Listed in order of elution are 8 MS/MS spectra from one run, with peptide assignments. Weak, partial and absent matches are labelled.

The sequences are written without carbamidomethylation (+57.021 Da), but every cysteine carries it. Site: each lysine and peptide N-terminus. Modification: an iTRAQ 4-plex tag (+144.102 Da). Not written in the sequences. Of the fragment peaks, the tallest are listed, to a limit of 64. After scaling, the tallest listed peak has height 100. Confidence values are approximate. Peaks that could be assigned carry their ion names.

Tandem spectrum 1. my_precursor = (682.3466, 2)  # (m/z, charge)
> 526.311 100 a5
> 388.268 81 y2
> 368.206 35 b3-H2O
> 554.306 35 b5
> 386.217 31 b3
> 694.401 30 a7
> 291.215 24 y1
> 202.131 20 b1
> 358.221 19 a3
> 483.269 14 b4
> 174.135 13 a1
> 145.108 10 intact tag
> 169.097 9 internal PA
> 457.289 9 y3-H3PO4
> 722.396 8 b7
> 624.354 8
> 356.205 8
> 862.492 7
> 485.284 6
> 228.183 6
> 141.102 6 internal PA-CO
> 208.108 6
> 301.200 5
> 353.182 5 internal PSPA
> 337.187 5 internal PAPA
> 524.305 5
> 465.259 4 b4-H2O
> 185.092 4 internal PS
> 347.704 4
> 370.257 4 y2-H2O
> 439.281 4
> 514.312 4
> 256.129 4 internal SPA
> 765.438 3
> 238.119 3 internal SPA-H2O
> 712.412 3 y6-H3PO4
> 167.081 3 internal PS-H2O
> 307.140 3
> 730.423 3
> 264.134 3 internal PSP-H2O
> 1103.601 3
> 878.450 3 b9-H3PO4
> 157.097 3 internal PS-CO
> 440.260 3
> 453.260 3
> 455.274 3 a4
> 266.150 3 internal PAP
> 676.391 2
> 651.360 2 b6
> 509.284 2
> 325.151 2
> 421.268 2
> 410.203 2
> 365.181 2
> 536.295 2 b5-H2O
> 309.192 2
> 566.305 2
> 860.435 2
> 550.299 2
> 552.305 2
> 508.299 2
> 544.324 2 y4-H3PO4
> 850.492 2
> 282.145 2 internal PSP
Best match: GPSPAPASS(ph)PK
Chance of being right: 95%
Could also be: -
Modifications: phosphorylation on S9
Share of listed intensity explained: 83%
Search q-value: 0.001

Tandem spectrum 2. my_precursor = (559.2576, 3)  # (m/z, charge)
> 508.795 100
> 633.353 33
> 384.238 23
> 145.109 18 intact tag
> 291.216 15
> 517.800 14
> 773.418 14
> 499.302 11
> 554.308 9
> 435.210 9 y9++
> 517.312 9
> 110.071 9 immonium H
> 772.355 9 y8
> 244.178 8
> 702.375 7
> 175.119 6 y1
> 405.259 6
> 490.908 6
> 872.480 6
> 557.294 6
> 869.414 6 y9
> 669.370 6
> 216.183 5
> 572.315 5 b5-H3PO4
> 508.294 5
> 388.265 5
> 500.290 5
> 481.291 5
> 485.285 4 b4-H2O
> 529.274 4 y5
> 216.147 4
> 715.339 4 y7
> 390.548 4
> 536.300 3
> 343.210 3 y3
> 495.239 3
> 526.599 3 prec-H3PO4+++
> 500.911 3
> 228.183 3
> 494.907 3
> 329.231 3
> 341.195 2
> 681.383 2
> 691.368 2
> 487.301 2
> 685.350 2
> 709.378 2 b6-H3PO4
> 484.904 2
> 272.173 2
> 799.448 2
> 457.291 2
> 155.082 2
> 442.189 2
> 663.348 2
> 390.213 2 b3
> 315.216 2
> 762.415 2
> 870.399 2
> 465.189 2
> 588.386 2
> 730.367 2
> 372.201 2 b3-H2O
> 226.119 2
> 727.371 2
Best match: SASLS(ph)HPGGEGEPAR
Chance of being right: 85%
Could also be: SAS(ph)LSHPGGEGEPAR (prob. 5%)
Too few site-determining ions to place the modification firmly.
Modifications: phosphorylation on S5
Share of listed intensity explained: 19%
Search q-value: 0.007

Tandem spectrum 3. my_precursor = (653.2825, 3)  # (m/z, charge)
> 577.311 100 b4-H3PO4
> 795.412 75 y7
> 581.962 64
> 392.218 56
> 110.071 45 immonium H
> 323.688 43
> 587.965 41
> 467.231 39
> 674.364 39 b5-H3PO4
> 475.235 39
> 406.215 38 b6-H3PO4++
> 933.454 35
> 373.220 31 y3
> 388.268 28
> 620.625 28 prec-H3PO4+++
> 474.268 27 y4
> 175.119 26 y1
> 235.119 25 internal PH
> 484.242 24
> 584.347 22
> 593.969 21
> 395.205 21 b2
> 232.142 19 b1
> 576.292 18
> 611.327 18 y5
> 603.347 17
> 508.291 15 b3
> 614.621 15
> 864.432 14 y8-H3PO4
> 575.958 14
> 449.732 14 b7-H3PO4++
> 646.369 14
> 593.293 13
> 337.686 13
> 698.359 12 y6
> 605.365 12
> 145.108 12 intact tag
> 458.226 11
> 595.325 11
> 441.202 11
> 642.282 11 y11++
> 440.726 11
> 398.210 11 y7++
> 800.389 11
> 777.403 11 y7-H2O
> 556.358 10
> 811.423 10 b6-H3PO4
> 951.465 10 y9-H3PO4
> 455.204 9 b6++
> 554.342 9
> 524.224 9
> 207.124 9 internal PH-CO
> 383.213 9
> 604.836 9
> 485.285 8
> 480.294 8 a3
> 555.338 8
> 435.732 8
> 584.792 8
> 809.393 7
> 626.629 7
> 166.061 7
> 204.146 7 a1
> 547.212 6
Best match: SYIS(ph)PHSS(ph)PSHTPTR
Chance of being right: 99%
Could also be: -
Modifications: phosphorylation on S4 and phosphorylation on S8
Share of listed intensity explained: 48%

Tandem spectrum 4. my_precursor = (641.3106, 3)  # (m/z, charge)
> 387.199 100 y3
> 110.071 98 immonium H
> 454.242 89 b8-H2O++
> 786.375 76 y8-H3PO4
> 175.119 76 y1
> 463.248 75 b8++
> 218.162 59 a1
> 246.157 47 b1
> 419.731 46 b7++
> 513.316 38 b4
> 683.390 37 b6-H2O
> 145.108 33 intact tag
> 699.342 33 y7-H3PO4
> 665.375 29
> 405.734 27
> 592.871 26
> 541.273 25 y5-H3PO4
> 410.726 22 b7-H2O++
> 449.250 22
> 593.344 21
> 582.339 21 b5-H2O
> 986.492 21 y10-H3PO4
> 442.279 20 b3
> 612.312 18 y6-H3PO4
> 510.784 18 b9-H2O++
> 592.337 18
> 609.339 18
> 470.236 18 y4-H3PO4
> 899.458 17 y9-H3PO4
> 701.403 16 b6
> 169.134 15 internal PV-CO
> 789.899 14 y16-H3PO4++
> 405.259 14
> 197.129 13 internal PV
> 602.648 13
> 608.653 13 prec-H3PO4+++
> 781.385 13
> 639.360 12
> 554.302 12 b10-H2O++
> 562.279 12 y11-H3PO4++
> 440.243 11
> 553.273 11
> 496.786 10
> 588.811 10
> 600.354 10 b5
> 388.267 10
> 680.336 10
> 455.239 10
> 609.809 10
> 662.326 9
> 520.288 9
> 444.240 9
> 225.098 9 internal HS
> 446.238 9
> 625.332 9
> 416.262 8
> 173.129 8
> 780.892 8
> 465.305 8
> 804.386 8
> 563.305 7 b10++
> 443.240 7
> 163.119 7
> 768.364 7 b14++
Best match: TPVASTHSISSAAT(ph)PDR
Chance of being right: 99%
Could also be: -
Modifications: phosphorylation on T14
Share of listed intensity explained: 74%
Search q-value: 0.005

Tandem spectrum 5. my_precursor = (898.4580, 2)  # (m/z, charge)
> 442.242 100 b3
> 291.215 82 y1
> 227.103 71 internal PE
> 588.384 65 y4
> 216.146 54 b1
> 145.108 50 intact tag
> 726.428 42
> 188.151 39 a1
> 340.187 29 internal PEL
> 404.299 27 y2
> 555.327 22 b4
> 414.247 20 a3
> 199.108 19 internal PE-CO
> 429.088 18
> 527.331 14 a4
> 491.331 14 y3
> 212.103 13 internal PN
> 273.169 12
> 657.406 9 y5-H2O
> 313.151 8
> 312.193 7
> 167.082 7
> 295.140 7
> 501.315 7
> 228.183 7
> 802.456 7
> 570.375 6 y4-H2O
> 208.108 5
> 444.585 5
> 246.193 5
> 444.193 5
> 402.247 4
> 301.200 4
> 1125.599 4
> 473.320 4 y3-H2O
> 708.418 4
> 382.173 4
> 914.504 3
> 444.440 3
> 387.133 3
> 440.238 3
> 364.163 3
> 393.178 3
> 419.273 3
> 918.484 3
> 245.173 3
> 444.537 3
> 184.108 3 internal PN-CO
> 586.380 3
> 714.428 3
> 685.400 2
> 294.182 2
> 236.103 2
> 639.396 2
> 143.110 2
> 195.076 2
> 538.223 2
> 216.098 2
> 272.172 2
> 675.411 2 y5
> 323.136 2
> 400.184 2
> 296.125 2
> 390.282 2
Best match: APELPNT(ph)SSSPSLK
Chance of being right: 30%
Could also be: APELPNTSSS(ph)PSLK (prob. 25%); APELPNTS(ph)SSPSLK (prob. 25%); APELPNTSS(ph)SPSLK (prob. 20%)
Too few site-determining ions to place the modification firmly.

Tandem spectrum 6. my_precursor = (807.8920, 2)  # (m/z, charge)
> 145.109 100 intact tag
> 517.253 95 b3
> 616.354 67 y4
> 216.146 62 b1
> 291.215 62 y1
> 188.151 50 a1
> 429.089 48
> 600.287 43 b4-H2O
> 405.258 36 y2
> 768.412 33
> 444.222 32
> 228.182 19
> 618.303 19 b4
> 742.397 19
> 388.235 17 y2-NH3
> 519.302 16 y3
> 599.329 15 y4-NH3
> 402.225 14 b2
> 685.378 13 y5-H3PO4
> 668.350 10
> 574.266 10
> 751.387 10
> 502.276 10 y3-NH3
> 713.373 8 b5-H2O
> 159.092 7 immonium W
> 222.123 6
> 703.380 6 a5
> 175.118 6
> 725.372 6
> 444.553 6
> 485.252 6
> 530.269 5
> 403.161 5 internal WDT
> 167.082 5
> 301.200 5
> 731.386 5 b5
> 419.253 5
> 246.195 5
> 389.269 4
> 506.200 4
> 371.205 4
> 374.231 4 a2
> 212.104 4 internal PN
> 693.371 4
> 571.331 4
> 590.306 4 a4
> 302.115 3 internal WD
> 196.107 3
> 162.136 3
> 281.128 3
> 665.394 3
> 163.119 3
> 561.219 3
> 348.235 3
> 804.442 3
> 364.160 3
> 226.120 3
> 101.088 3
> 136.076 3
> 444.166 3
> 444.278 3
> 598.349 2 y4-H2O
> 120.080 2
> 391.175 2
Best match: AWDTLTS(ph)PNNK
Chance of being right: 65%
Could also be: AWDTLT(ph)SPNNK (prob. 30%)
Too few site-determining ions to place the modification firmly.

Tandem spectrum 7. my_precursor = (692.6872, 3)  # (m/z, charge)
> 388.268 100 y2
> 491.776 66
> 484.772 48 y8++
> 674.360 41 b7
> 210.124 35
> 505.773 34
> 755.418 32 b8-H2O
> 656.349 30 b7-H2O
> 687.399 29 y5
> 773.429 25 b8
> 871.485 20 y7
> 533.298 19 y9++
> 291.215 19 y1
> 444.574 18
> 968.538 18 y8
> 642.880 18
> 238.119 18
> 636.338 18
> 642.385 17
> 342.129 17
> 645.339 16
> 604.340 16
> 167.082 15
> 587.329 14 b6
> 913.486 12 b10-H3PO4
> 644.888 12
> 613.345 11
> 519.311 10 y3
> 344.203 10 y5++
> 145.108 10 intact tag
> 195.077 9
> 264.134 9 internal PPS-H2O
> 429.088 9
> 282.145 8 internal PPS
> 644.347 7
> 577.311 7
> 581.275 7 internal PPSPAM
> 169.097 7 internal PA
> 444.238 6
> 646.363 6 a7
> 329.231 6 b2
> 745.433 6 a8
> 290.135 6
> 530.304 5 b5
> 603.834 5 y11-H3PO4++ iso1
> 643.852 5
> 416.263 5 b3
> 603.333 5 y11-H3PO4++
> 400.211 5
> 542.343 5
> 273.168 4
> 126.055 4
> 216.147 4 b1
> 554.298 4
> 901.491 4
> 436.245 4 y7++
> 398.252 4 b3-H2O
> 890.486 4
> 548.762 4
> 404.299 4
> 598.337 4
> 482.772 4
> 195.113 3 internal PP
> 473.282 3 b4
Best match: ALSGGGSVAS(ph)PPPSPAMPK
Chance of being right: 99%
Could also be: -
Modifications: phosphorylation on S10
Share of listed intensity explained: 56%
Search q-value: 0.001

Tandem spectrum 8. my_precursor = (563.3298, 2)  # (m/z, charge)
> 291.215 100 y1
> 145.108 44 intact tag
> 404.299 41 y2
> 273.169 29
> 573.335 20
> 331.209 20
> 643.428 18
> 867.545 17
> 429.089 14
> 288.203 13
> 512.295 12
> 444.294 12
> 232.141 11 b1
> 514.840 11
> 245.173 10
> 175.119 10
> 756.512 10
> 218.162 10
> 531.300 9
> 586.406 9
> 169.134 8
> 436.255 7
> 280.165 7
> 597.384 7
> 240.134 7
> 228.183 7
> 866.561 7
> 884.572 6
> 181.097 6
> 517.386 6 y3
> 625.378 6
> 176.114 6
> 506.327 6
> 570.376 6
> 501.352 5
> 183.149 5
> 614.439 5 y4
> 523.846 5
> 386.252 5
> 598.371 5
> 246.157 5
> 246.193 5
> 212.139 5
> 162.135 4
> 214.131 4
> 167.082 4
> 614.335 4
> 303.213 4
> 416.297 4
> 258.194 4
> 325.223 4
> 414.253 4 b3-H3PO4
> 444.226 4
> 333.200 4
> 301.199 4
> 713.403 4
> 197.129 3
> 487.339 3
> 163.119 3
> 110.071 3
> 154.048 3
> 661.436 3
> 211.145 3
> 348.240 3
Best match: SLS(ph)PLIK
Chance of being right: 95%
Could also be: -
Modifications: phosphorylation on S3
Share of listed intensity explained: 33%
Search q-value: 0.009

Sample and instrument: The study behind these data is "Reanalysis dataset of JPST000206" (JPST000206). The sample derives from Homo sapiens. Sample details: strain: HCT116; material: cells; extract: IMAC phosphopeptide enrichment; itraq mix: metastatic clone (116, 117) and non-metastatic parent clone (114, 115). Protein digestion was performed with trypsin. MS used: LTQ Orbitrap Velos.